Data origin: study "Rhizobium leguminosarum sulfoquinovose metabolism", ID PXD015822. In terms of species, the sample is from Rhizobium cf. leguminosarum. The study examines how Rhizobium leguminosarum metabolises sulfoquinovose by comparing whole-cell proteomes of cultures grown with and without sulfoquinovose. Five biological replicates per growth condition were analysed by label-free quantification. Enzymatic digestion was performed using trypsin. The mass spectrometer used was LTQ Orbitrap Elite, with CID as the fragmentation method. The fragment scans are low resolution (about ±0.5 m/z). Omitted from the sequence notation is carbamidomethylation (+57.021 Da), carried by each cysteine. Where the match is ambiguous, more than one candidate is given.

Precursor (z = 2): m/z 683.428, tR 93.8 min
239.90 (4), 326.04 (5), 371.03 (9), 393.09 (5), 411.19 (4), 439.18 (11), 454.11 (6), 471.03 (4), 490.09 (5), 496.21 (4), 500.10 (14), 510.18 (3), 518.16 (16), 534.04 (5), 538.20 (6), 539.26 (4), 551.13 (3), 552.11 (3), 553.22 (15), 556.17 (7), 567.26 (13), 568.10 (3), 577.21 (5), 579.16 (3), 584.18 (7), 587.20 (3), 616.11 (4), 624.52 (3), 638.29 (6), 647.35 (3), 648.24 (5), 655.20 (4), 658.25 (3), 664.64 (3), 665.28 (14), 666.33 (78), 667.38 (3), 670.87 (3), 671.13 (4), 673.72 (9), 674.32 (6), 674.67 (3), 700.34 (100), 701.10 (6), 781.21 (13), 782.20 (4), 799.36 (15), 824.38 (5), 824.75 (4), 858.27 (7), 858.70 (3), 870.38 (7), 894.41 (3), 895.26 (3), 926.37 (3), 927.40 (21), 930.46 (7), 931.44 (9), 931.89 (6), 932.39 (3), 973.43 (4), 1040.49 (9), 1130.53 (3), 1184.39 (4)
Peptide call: LVIIGAVPPIM[+15.9949]VK
Confidence: weak, 45%
Alternative assignments: LVIIGAVPPLM[+15.9949]VK (weak, 45%); LVLIGAVPPIM[+15.9949]VK (very weak, 5%)
I/L variants: identical fragment masses.
Measured neutral mass: 1364.841 Da
Fragment matches for the first candidate:
700.34  y6
666.33  b7
927.40  y9
799.36  y7
567.26  b6
439.18  b4
1040.49  y10
870.38  y8
674.32  precursor-H2O^2
577.21  y11^2
326.04  b3
648.24  b7-H2O
393.09  y3
973.43  b10
496.21  b5
411.19  a4
568.10  b6+i
667.38  b7+i